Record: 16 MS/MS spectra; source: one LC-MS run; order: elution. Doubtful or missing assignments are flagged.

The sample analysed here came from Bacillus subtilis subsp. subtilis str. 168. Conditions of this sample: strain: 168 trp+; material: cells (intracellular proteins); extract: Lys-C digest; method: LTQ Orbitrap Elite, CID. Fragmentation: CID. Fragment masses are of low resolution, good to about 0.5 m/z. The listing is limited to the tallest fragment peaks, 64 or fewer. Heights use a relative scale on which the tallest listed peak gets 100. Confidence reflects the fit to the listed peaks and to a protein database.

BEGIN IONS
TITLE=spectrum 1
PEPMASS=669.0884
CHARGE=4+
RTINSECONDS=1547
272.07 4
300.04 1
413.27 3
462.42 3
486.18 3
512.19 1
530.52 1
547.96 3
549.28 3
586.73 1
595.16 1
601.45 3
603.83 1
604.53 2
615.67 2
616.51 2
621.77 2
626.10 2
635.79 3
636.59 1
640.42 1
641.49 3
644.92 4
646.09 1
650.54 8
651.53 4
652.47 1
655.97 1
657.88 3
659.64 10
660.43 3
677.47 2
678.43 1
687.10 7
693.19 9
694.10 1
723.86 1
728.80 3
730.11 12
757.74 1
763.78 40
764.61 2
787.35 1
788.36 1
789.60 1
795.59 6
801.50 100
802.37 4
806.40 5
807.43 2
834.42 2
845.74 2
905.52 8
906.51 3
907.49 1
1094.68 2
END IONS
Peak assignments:
- b3, 272.07
- y13^3+, 462.42
- y19^3+, 657.88
- y13^2+ or b14^2+, 693.19
- y21^3+, 730.11
- y22^3+, 763.78
- y23^3+ or y15^2+, 801.50
Call: DGVLTESGSHSFAPGAGPRHIAFHPK with an M+1 precursor
Reliability: high
Mods: none
Chemical formula: C119H178N36O35
Matched intensity: 57%
Protein: 6-phosphogluconolactonase (pgl, O34499)

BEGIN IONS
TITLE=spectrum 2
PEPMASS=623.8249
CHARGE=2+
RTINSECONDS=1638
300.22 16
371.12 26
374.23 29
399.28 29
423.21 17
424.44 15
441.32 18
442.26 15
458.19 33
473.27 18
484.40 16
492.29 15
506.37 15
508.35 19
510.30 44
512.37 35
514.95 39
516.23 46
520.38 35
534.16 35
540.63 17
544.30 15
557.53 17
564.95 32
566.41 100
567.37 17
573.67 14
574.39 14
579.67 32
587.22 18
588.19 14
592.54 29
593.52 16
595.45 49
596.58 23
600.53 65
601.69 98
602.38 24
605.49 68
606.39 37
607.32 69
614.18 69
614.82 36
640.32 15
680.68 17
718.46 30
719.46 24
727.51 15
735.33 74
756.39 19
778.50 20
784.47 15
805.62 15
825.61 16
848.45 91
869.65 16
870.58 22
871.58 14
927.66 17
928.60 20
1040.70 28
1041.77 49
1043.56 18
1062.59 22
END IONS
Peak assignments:
- b3, 300.22
- b4, 399.28
- a5, 484.40
- b5, 512.37
- y5, 520.38
- y6, 607.32
- parent-H2O^2+, 614.82
- b6, 640.32
- b7, 727.51
- y7, 735.33
- b8, 784.47
- y8, 848.45
- y10, 1062.59
Call: LADVIQSGGM(+57.02)AK
Reliability: medium
Lower-ranked matches: LADVIQSGGMAK(+57.02) [very low]
Same sequence; the site is what is uncertain.

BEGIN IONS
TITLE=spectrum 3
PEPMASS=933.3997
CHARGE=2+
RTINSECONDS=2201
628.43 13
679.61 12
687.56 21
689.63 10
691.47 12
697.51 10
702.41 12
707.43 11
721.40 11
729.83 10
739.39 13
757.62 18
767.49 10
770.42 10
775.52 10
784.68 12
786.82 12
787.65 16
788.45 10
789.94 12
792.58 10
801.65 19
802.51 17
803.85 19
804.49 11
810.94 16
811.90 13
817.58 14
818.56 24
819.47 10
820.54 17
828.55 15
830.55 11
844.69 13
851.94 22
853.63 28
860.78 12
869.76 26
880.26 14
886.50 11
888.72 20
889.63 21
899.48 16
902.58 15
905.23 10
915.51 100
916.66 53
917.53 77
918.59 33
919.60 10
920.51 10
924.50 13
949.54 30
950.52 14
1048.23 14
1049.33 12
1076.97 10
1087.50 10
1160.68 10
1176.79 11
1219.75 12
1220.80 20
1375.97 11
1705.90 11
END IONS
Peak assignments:
- b6 or y8, 691.47
- a7, 792.58
- b7 or y9, 820.54
- y10-H2O, 899.48
- y10, 917.53
- y10 isotope, 918.59
- parent-H2O^2+, 924.50
- b8, 949.54
- b8 isotope, 950.52
- b16, 1705.90
Call: VEYLGEEEPEDGGTAEAA
Reliability: low

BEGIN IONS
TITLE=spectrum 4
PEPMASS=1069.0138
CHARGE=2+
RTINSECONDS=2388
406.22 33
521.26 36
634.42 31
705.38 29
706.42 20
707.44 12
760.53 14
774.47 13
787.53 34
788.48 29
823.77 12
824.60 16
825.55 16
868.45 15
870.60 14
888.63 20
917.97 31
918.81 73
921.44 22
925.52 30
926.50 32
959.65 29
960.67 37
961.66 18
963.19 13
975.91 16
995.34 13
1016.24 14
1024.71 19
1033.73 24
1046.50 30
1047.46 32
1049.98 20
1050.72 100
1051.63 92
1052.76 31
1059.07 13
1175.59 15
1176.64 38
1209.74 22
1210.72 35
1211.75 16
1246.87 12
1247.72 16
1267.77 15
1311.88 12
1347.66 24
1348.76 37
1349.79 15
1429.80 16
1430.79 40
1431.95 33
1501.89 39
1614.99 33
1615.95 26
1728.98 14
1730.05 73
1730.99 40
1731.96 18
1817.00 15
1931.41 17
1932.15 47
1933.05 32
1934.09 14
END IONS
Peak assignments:
- y4, 406.22
- y5, 521.26
- y6, 634.42
- y7, 705.38
- b7, 787.53
- y8, 868.45
- b8-H2O, 870.60
- b8, 888.63
- y17^2+, 917.97
- y9, 925.52
- b9, 959.65
- b10, 1046.50
- y11, 1175.59
- b11, 1209.74
- y13, 1347.66
- b13, 1429.80
- b16, 1728.98
- y17-H2O, 1817.00
Call: ALDRSMITASYGYALDSDGK with an M+3 precursor
Reliability: high
Mods: none
Chemical formula: C91H144N24O33S
Matched intensity: 25%
Protein: Uncharacterized protein YqjE (yqjE, P54542)

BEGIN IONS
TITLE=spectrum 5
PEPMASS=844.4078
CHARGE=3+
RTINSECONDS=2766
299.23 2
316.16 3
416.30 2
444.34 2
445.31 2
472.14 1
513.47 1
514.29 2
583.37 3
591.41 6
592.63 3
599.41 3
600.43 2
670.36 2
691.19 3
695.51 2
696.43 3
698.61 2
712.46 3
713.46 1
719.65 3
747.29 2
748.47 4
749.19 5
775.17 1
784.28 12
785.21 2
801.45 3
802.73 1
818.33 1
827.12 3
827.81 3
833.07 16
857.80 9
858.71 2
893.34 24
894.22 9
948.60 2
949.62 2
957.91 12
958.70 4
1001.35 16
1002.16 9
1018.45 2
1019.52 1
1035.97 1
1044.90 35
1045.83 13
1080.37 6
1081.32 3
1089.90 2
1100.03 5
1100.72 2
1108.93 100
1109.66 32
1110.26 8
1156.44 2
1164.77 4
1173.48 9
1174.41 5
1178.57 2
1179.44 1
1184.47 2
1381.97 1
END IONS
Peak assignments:
- b2, 316.16
- y5, 591.41
- y12^2+, 748.47
- y13^2+, 784.28
- y14^2+, 857.80
- y15^2+, 893.34
- y16^2+, 957.91
- y17^2+, 1001.35
- b10-H2O, 1018.45
- b10-H2O isotope, 1019.52
- y18^2+, 1044.90
- y19^2+, 1080.37
- y20^2+, 1108.93
- y21^2+, 1173.48
Call: WEGASSEAFADQYEQLKPSFIK
Reliability: high
Mods: none
Chemical formula: C116H167N27O37
Mass error: -0.0 ppm
Matched intensity: 56%
Protein: Protein YukE (yukE, C0SP85)

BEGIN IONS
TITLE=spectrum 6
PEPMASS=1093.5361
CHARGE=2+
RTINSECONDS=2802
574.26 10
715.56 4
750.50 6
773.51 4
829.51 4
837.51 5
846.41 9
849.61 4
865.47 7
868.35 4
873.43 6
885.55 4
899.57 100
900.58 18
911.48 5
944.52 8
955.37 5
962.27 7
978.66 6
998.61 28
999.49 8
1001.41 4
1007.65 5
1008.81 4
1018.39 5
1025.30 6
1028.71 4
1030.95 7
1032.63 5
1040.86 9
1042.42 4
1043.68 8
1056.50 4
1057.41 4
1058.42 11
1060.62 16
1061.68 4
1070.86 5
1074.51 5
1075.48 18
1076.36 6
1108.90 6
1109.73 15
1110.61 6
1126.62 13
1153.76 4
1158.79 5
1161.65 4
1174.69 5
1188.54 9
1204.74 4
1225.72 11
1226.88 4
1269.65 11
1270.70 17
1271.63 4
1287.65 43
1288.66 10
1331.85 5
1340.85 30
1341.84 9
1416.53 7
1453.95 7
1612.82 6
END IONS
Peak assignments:
- y5, 574.26
- b7-NH3, 829.51
- b7, 846.41
- y8, 899.57
- y8 isotope, 900.58
- b8-NH3, 944.52
- y17^2+, 978.66
- y9, 998.61
- y9 isotope, 999.49
- b9-H2O, 1042.42
- b9, 1060.62
- b9 isotope, 1061.68
- y10-NH3, 1109.73
- y10-NH3 isotope, 1110.61
- y10, 1126.62
- b10, 1188.54
- y11, 1225.72
- y11 isotope, 1226.88
- b11-H2O, 1269.65
- b11-NH3, 1270.70
- b11-NH3 isotope, 1271.63
- b11, 1287.65
- b11 isotope, 1288.66
- y12, 1340.85
- y12 isotope, 1341.84
- y13, 1453.95
- b14, 1612.82
Call: TEEMNQIDVQVPEVGD(+57.02)VVK
Reliability: very low

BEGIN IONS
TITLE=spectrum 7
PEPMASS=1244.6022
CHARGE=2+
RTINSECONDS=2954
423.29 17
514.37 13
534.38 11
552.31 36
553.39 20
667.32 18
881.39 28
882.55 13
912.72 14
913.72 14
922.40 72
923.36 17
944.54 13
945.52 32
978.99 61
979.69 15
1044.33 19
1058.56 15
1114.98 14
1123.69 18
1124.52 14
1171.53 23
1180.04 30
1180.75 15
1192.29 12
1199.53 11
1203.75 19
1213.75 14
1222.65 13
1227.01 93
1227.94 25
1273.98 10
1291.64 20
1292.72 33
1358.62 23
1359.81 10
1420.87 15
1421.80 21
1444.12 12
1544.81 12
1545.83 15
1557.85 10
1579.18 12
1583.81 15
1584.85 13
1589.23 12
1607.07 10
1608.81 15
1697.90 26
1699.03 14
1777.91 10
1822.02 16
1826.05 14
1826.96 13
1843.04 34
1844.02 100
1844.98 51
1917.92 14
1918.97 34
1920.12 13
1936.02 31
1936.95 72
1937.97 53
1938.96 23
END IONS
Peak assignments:
- y3, 423.29
- y4, 552.31
- y5, 667.32
- y7, 881.39
- y7 isotope, 882.55
- y15^2+, 922.40
- b8, 944.54
- y16^2+, 978.99
- y8, 1044.33
- y18^2+, 1123.69
- y19^2+, 1180.04
- y11, 1358.62
- y11 isotope, 1359.81
- y12, 1544.81
- b15, 1822.02
- y15, 1844.02
- y15 isotope, 1844.98
- b16-H2O, 1918.97
- b16-H2O isotope, 1920.12
- b16, 1936.95
- b16 isotope, 1937.97
Call: ELC(+57.02)ELPSN(+0.98)WRSAYTLDEYLK
Reliability: fairly high
Mods: carbamidomethylation on C3 and deamidation on N8
Chemical formula: C111H166N26O37S
Mass error: +10.9 ppm
Matched intensity: 47%
Protein: Carbamoyl phosphate synthase pyrimidine-specific small chain (pyrAA, P25993)

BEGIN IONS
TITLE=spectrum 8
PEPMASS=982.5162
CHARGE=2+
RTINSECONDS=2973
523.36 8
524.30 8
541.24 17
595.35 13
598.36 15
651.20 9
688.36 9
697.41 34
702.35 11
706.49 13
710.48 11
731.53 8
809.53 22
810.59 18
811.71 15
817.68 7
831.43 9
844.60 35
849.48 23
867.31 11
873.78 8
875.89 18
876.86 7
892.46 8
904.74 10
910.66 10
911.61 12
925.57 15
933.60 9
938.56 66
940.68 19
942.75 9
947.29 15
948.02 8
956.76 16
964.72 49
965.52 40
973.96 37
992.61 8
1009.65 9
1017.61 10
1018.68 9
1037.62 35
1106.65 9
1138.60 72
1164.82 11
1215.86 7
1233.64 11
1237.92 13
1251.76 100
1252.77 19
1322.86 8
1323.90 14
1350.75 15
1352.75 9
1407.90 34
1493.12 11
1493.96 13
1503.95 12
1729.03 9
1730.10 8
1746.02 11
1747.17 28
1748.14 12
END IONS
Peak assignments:
- y7, 817.68
- y8, 904.74
- y17^2+, 925.57
- parent-H2O^2+, 973.96
- y9, 1017.61
- y10, 1164.82
- y11-H2O, 1233.64
- y11, 1251.76
- y11 isotope, 1252.77
- y12, 1322.86
- y14, 1493.12
- b14, 1503.95
- b16-H2O, 1729.03
- b16-H2O isotope, 1730.10
Call: NVEQ(+0.98)GLASFLSRSLQDAK
Reliability: low
Lower-ranked matches: NVEQGLASFLSRSLQDAK with an M+1 precursor [low]; N(+0.98)VEQGLASFLSRSLQDAK [very low]
The extra dalton could be deamidation or an isotope peak.
Protein: Membrane protein NfeD1b (nfeD1, P54465)

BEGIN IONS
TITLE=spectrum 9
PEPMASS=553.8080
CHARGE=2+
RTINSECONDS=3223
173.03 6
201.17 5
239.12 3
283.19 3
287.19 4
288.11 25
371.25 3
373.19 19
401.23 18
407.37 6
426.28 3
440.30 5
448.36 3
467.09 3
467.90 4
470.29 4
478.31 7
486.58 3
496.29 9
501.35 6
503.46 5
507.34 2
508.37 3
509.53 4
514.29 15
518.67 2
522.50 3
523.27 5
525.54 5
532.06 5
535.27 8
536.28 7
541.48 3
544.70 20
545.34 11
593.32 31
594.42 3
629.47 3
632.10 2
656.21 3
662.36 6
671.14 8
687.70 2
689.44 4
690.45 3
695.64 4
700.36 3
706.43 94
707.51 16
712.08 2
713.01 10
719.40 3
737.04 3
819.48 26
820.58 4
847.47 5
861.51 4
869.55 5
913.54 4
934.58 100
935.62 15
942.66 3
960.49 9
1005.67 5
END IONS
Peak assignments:
- b2, 173.03
- b3, 288.11
- a4, 373.19
- b4, 401.23
- y3, 407.37
- y4, 478.31
- b5-H2O, 496.29
- b5, 514.29
- parent-H2O^2+, 544.70
- y5, 593.32
- y5 isotope, 594.42
- y6-NH3, 689.44
- b7, 700.36
- y6, 706.43
- y6 isotope, 707.51
- y7, 819.48
- y7 isotope, 820.58
- b8, 847.47
- y8, 934.58
- y8 isotope, 935.62
- b9, 960.49
Call: TADILDAFIK
Reliability: high
Mods: none
Chemical formula: C51H83N11O16
Mass error: -0.4 ppm
Matched intensity: 71%
Protein: Putative sensory transducer protein YfmS (yfmS, O06477)

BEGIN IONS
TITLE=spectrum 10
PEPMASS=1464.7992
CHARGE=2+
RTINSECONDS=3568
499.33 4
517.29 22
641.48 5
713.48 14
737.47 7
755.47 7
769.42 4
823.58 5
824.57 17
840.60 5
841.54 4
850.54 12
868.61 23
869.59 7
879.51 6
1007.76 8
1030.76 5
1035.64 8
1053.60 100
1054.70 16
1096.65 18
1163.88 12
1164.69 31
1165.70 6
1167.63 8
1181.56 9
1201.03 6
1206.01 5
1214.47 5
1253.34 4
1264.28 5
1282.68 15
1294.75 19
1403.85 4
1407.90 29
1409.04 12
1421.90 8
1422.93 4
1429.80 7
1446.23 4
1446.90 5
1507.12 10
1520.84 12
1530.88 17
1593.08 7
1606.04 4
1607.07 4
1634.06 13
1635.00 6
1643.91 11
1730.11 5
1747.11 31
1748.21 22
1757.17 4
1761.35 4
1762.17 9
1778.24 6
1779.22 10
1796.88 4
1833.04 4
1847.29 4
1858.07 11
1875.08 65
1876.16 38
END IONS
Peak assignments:
- y5-H2O, 499.33
- y5, 517.29
- b6, 641.48
- y7, 713.48
- b8-H2O, 737.47
- b8, 755.47
- y8-H2O, 823.58
- y8-NH3, 824.57
- a9, 840.60
- y8, 841.54
- b9-H2O, 850.54
- b9, 868.61
- b9 isotope, 869.59
- y20^2+, 1030.76
- y10-H2O, 1035.64
- y10, 1053.60
- y10 isotope, 1054.70
- y11-NH3, 1164.69
- y11-NH3 isotope, 1165.70
- y11, 1181.56
- y12, 1294.75
- b15-H2O, 1403.85
- y13, 1407.90
- y13 isotope, 1409.04
- b15, 1421.90
- b15 isotope, 1422.93
- b16, 1520.84
- b17, 1634.06
- b17 isotope, 1635.00
- b18-NH3, 1730.11
- b18, 1747.11
- b18 isotope, 1748.21
- b19-NH3, 1858.07
- b19, 1875.08
- b19 isotope, 1876.16
Call: SEVLVLGGIPGQGDVVLLQPDQPVPN(+0.98)GTK with an M+1 precursor
Reliability: medium

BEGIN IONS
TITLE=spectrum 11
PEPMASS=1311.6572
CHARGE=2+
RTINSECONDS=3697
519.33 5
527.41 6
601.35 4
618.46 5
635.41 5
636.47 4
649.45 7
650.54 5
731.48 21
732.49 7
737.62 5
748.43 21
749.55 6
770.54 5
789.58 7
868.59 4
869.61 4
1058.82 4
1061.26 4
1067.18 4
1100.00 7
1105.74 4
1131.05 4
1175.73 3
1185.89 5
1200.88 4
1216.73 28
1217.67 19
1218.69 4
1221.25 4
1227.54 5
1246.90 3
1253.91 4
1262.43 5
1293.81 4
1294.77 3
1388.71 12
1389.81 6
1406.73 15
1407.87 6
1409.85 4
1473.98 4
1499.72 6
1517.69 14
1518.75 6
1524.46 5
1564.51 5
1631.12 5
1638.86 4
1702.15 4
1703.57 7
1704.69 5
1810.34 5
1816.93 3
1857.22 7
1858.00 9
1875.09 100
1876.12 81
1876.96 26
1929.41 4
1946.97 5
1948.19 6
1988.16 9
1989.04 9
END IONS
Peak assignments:
- b6-NH3, 618.46
- b6, 635.41
- b7-NH3, 731.48
- b7-NH3 isotope, 732.49
- b7, 748.43
- b7 isotope, 749.55
- y7, 789.58
- b10, 1105.74
- y12 or b11-H2O, 1216.73
- y24^2+, 1262.43
- y14, 1388.71
- b13, 1406.73
- b13 isotope, 1407.87
- y15-H2O, 1499.72
- y15, 1517.69
- y15 isotope, 1518.75
- b18-NH3, 1816.93
- y18, 1875.09
- y18 isotope, 1876.12
- b19, 1946.97
- y19, 1988.16
- y19 isotope, 1989.04
Call: VPNNPIIPFIEGDGTGPDIWNAASK
Reliability: fairly high
Mods: none
Chemical formula: C119H180N30O37
Mass error: -4.8 ppm
Matched intensity: 62%
Protein: Isocitrate dehydrogenase [NADP] (icd, P39126)

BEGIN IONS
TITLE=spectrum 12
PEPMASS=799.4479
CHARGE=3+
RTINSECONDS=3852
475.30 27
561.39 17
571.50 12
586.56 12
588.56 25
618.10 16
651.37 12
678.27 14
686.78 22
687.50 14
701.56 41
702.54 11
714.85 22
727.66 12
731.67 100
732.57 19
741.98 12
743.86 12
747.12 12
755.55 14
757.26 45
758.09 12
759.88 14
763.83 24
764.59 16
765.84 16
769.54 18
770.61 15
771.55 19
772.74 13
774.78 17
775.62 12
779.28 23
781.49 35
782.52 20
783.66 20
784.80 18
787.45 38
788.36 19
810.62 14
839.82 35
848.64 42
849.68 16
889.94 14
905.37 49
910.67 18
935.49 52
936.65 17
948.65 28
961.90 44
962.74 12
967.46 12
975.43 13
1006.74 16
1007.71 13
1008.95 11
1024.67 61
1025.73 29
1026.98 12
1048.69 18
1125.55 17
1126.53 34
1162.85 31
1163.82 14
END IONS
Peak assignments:
- y4, 475.30
- b12^2+, 561.39
- y5, 588.56
- b13^2+, 618.10
- y6, 701.56
- y6 isotope, 702.54
- b15^2+, 731.67
- b17-H2O^2+, 839.82
- y7, 848.64
- y7 isotope, 849.68
- b18^2+, 905.37
- b10, 910.67
- y8, 935.49
- y8 isotope, 936.65
- b19^2+, 961.90
- b11, 1024.67
- b11 isotope, 1025.73
- y9, 1048.69
- y10, 1162.85
- y10 isotope, 1163.82
Call: SPIGSGQGILNPLNLSFIIEQAK
Reliability: fairly high
Mods: none
Chemical formula: C108H178N28O33
Mass error: +4.5 ppm
Matched intensity: 46%
Protein: Thiazole synthase (thiG, O31618)

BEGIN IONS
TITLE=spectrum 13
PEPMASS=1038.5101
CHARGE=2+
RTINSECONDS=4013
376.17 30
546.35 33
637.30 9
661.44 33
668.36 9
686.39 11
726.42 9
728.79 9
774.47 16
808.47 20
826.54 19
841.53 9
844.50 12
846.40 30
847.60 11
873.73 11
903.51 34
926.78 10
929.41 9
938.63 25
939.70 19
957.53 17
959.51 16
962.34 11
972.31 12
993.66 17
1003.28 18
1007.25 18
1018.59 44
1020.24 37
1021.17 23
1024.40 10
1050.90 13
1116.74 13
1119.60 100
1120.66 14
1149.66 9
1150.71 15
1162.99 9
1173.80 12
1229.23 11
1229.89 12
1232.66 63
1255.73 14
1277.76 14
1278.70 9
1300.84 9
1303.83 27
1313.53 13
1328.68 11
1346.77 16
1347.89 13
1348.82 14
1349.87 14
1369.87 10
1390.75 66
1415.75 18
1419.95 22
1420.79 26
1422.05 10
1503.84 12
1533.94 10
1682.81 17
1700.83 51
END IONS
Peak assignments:
- y3, 376.17
- y5, 546.35
- y6, 661.44
- b6-H2O, 668.36
- b6, 686.39
- y7, 774.47
- b8-H2O, 826.54
- b8, 844.50
- y8, 903.51
- y17^2+, 938.63
- b9, 957.53
- y9, 1018.59
- y10, 1119.60
- y10 isotope, 1120.66
- y11, 1232.66
- y12, 1303.83
- y13, 1390.75
- b13, 1415.75
- y14, 1503.84
- b16-H2O, 1682.81
- b16, 1700.83
Call: SIQDEISALTDEIDGISNR
Reliability: high
Mods: none
Chemical formula: C85H142N24O36
Mass error: +1.8 ppm
Matched intensity: 52%
Protein: Flagellin (hag, P02968)

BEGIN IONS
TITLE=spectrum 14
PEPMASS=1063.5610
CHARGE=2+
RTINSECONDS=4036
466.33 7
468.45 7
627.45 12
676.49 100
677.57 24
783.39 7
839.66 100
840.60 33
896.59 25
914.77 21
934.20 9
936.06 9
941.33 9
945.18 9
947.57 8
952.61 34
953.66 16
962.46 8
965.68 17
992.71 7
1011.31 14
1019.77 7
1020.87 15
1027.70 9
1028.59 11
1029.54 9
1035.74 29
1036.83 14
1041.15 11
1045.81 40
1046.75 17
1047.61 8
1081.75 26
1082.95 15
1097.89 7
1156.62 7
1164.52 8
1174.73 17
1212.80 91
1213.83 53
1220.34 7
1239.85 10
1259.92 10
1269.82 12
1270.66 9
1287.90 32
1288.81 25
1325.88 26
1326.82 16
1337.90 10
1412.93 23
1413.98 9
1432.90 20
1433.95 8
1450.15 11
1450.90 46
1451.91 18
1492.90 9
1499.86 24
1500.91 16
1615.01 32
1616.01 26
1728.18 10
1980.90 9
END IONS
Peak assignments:
- y4, 466.33
- b6, 627.45
- y6, 676.49
- y6 isotope, 677.57
- b8-H2O, 783.39
- y7, 839.66
- y7 isotope, 840.60
- b9-H2O, 896.59
- b9, 914.77
- y8, 952.61
- y8 isotope, 953.66
- b10-H2O, 1027.70
- b10, 1045.81
- b10 isotope, 1046.75
- y9, 1081.75
- y9 isotope, 1082.95
- b11-H2O, 1156.62
- b11, 1174.73
- y10, 1212.80
- y10 isotope, 1213.83
- b12-H2O, 1269.82
- b12-H2O isotope, 1270.66
- b12, 1287.90
- b12 isotope, 1288.81
- y11, 1325.88
- y11 isotope, 1326.82
- y12, 1412.93
- y12 isotope, 1413.98
- b13-H2O, 1432.90
- b13, 1450.90
- b13 isotope, 1451.91
- y13, 1499.86
- y13 isotope, 1500.91
- y14, 1615.01
- y14 isotope, 1616.01
- y15, 1728.18
Call: VGELIDSSIMQ(+0.98)LYPLTFAK
Reliability: high
Mods: deamidation on Q11
Chemical formula: C98H156N20O30S
Mass error: +2.7 ppm
Matched intensity: 77%
Protein: Flagellar motor switch phosphatase FliY (fliY, P24073)

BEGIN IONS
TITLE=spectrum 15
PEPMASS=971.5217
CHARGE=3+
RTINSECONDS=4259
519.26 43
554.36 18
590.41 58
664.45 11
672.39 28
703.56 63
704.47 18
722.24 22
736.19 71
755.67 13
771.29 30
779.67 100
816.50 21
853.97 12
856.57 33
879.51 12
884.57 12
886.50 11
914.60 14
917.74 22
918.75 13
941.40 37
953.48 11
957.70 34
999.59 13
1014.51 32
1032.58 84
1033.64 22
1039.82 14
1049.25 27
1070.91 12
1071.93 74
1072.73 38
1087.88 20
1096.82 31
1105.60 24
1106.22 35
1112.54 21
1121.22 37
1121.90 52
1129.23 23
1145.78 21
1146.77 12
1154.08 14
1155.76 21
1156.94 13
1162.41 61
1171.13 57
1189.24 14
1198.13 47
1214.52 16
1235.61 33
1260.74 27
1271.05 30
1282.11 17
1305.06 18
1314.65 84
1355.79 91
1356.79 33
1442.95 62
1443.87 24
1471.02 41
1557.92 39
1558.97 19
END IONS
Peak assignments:
- y4, 519.26
- y5, 590.41
- b7, 672.39
- y6, 703.56
- y6 isotope, 704.47
- b14^2+, 722.24
- y13^2+, 736.19
- b8, 771.29
- y14^2+, 779.67
- y7, 816.50
- y16^2+, 879.51
- b17^2+, 884.57
- b9, 886.50
- y25^3+, 914.60
- y8, 917.74
- y8 isotope, 918.75
- b18^2+, 941.40
- y17^2+, 957.70
- b10, 999.59
- y18^2+, 1014.51
- y9, 1032.58
- y9 isotope, 1033.64
- b20^2+, 1049.25
- y19^2+, 1071.93
- b21-H2O^2+, 1096.82
- b21^2+, 1105.60
- y20^2+, 1121.22
- y10, 1145.78
- y10 isotope, 1146.77
- b11, 1155.76
- b11 isotope, 1156.94
- b22^2+, 1162.41
- y21^2+, 1171.13
- b23^2+, 1198.13
- y22^2+, 1235.61
- y11, 1260.74
- y23^2+, 1271.05
- y24^2+, 1314.65
- b13, 1355.79
- b13 isotope, 1356.79
- b14, 1442.95
- b14 isotope, 1443.87
- y13, 1471.02
- y14, 1557.92
- y14 isotope, 1558.97
Call: DGISAEVVDLRTVSPLDIDTIIASVE(+57.02)K
Reliability: medium

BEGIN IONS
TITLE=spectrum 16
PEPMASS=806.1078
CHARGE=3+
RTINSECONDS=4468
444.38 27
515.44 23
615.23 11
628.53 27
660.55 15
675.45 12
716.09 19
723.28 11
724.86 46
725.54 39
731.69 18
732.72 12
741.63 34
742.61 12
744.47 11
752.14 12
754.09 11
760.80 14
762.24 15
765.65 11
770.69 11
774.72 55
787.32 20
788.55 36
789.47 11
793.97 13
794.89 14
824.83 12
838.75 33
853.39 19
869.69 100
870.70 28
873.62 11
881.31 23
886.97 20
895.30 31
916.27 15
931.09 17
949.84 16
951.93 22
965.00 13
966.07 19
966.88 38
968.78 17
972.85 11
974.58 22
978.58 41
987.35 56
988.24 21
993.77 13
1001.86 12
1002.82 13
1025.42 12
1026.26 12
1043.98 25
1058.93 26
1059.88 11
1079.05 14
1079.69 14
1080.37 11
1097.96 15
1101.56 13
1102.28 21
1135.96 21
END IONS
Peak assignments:
- y4, 444.38
- y5, 515.44
- y6, 628.53
- b13^2+, 660.55
- b14-H2O^2+ or y21^3+, 716.09
- b14^2+, 724.86
- y7, 741.63
- y7 isotope, 742.61
- b15^2+, 774.72
- b17^2+, 838.75
- y9, 869.69
- y9 isotope, 870.70
- b18^2+, 895.30
- y10, 968.78
- b20^2+, 987.35
- b22^2+, 1079.05
- b23^2+, 1135.96
Call: AVTSRGFDGDALEEVGAIIALALK
Reliability: fairly high
Mods: none
Chemical formula: C107H178N28O35
Mass error: +0.3 ppm
Matched intensity: 41%
Protein: Serine hydroxymethyltransferase (glyA, P39148)